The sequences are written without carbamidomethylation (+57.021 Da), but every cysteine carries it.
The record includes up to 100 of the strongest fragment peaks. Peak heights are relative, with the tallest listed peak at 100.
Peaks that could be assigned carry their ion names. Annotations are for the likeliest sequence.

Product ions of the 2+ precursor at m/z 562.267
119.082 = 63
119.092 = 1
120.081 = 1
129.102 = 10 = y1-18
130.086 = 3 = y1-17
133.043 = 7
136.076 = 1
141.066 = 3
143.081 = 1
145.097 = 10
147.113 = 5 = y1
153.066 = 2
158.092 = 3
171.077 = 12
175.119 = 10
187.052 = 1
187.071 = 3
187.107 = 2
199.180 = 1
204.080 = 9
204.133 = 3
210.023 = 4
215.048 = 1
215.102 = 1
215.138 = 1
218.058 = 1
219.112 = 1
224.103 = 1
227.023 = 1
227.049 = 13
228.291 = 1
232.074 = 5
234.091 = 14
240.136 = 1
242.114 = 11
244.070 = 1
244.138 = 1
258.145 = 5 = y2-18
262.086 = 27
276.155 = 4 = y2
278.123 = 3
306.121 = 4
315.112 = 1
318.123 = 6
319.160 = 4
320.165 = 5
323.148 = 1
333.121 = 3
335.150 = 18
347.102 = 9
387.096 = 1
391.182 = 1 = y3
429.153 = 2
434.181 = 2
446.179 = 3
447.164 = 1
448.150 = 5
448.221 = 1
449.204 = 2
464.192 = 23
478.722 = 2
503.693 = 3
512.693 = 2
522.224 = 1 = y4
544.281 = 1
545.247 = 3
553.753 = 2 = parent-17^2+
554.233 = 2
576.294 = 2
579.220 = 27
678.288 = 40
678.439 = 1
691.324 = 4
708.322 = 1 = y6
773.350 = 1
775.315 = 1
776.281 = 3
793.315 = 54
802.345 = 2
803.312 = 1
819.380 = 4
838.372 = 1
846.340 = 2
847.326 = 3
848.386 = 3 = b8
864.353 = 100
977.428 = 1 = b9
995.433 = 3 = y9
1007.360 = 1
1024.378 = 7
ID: KGTESVMDEK (strong, 90%)
Modified residues: none
Theoretical neutral mass: 1122.5227 Da
Intensity explained: 6%
Cleavages seen: 6 of 9
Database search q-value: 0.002
Likely co-fragmented peptide: TCADVDECR (2+, m/z 563.22): y1 175.119, b2 262.086, b3 333.121, y2 335.150, b4 448.150, y3 464.192, y4 579.220, y5 678.288, y6 793.315, y7 864.353, y8 1024.378

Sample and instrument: Source organism: Bombyx mori. Sample details: material: whole animal; time: egg, freshly laid (white); stage: egg. The proteins had been digested by trypsin. Peptides were fragmented with HCD and the spectra were recorded on Orbitrap Exploris 480.